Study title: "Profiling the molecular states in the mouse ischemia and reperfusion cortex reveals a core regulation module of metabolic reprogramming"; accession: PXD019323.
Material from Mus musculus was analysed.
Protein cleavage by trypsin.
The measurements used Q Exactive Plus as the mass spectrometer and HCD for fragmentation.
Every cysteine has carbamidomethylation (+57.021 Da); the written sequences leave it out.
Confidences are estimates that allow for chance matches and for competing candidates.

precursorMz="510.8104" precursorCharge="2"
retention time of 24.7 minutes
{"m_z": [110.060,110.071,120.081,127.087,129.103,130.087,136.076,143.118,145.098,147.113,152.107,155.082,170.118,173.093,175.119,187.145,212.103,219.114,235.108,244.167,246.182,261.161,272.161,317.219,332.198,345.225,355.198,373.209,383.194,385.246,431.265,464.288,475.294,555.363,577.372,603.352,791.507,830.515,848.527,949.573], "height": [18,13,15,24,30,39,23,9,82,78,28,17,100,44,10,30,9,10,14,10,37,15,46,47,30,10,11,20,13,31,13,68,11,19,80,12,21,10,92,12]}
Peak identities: 147.113 -> y(1) +K | 246.182 -> y(2) +V | 317.219 -> y(3) +A | 464.288 -> y(4) +F | 577.372 -> y(5) +L | 791.507 -> y(6) +K(+86.04) | 848.527 -> y(7) +G | 949.573 -> y(8) +T | 475.294 -> y(8)^2+ | 173.093 -> b(2) +AT | 129.103 -> y(1)-H2O | 130.087 -> y(1)-NH3 | 155.082 -> b(2)-H2O | 212.103 -> b(3)-H2O | 145.098 -> a(2) | 219.114 -> internal-FA | 244.167 -> internal-GK(+86.04)-CO | 261.161 -> internal-LF | 272.161 -> internal-GK(+86.04) | 332.198 -> internal-LFA | 355.198 -> internal-TGK(+86.04)-H2O | 373.209 -> internal-TGK(+86.04) | 385.246 -> internal-GK(+86.04)L | 431.265 -> internal-LFAV | 120.081 -> imm. F
Best candidate: ATGK(+86.04)LFAVK, 90%
PTMs: hydroxyisobutyrylation on K4
Elemental formula: C48H81N11O13
Precursor error: +4.6 ppm
Intensity explained: 72%
Bonds covered: 8 of 8
Protein match: Calcium/calmodulin-dependent protein kinase type 1D (Camk1d, Q8BW96)
Organism: Mus musculus
Measured neutral mass: 1019.606 Da
Order not shown by the fragments: none